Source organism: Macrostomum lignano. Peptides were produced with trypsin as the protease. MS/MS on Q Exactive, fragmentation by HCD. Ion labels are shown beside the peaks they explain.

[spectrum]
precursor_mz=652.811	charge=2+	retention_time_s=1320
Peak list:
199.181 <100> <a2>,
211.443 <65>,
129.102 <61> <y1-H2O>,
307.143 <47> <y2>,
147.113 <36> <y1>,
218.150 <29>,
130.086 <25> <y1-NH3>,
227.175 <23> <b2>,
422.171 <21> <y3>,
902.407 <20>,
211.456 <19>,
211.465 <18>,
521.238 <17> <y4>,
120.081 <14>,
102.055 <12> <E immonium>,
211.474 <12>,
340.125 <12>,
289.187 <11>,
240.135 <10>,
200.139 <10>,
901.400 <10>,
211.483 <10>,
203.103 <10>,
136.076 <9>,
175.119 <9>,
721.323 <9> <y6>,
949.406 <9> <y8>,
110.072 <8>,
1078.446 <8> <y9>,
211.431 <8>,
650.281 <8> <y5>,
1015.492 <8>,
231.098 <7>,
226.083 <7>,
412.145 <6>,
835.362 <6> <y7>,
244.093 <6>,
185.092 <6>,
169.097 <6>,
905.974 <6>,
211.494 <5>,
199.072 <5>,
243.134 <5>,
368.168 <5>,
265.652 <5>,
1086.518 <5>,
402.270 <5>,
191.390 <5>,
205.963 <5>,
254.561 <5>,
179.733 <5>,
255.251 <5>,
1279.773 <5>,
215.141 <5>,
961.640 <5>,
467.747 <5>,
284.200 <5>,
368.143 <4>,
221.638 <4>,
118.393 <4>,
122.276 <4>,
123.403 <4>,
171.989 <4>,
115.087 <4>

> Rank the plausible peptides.
LIENNAEVDC(cam)K
Reliability: confident, 99%
Other possibilities: none close

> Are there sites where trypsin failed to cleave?
The peptide contains none.